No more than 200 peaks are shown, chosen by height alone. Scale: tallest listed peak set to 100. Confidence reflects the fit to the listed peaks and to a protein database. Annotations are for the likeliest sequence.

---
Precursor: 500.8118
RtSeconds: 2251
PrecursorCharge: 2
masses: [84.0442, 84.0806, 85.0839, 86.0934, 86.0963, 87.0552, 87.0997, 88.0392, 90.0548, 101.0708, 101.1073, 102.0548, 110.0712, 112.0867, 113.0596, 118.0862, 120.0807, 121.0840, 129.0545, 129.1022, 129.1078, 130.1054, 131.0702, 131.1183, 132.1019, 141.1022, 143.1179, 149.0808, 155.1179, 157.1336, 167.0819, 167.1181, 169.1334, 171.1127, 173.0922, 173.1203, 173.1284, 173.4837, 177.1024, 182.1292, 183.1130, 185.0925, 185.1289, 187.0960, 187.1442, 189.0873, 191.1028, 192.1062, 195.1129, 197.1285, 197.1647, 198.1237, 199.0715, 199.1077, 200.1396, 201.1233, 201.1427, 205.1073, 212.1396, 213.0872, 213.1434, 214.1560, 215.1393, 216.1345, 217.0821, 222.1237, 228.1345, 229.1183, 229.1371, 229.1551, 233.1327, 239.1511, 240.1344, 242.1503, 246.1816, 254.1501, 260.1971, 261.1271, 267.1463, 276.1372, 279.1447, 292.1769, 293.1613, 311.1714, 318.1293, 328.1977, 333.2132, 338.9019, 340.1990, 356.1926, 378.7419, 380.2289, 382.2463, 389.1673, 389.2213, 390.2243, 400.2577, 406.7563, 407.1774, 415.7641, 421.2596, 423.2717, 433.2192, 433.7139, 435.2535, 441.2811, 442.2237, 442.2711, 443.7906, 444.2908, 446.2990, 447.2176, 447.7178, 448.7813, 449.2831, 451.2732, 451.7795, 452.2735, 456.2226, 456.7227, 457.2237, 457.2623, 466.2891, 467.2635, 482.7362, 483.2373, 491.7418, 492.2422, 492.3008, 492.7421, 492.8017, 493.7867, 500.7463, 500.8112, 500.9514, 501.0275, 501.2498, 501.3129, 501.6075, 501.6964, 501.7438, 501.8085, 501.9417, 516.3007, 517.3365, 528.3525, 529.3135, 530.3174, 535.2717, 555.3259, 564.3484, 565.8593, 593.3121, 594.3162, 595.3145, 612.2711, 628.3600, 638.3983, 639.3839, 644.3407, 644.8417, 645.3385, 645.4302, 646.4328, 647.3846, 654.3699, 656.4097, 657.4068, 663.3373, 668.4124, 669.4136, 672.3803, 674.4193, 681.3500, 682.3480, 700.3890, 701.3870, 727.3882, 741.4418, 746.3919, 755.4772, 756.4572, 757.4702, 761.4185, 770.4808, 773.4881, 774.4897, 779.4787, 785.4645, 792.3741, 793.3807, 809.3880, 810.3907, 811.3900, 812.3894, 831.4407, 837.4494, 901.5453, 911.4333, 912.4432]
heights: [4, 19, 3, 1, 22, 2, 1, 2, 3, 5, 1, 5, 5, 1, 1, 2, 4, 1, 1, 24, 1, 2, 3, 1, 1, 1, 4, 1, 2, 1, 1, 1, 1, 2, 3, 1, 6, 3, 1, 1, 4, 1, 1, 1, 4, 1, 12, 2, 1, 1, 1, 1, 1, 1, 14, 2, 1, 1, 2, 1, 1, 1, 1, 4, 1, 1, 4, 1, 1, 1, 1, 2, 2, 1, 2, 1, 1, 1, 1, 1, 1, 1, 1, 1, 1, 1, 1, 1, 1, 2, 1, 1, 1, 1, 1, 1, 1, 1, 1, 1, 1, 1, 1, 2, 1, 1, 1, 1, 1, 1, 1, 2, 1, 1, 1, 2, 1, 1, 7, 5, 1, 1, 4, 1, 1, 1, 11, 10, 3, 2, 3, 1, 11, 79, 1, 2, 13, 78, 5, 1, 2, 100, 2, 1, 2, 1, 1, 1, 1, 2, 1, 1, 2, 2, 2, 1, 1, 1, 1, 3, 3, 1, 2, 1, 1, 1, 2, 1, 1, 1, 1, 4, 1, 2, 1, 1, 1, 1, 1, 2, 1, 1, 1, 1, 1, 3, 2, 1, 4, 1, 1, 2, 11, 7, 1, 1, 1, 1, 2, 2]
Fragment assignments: immonium Q-NH3 (84.0442); immonium K-NH3 (84.0806); immonium K-NH3 iso1 (85.0839); immonium L/I (86.0963); a1 (87.0552); immonium L/I iso1 (87.0997); immonium Q (101.0708); immonium K (101.1073); y1 (118.0862); a2 (200.1396); a2 iso1 (201.1427); y4-NH3 2+ (215.1393); b2 (228.1345); b2 iso1 (229.1371); y2-NH3 (229.1551); y2 (246.1816); a3 (328.1977); y3 (333.2132); b3 (356.1926); int KALS (400.2577); int LQKA (441.2811); b8 2+ (442.2711); y8 2+ (443.7906); y4 (446.2990); b4-NH3 (467.2635); precursor-NH3 2+ (492.3008); precursor-NH3 2+ iso1 (492.8017); precursor 2+ (500.8112); y5 (517.3365); b5 (555.3259); y6 (645.4302); y6 iso1 (646.4328); b6 (668.4124); y7-H2O (755.4772); y7-NH3 (756.4572); y7 (773.4881); y7 iso1 (774.4897)
Assignment: NLQKALSKV
How sure: very strong
PTMs: none
Theoretical neutral mass: 999.6077 Da
Precursor mass error: +1.4 ppm
Matched intensity: 28%
Bond coverage: 8 of 8
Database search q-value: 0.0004
Source protein: 5'-3' DNA helicase ZGRF1 (ZGRF1, Q86YA3)
Measured neutral mass: 999.609 Da
Probably co-isolated: KM[+15.9949]IGFSETA (2+, m/z 500.24): y1 (90.0548); y2 (191.1028); b2 (276.1372); b3 (389.2213); y4 (407.1774); b5 (593.3121); b7 (809.3880)

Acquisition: organism=Homo sapiens. There was no protease digestion in this experiment. The spectra come from Orbitrap Fusion, and fragmentation was by HCD.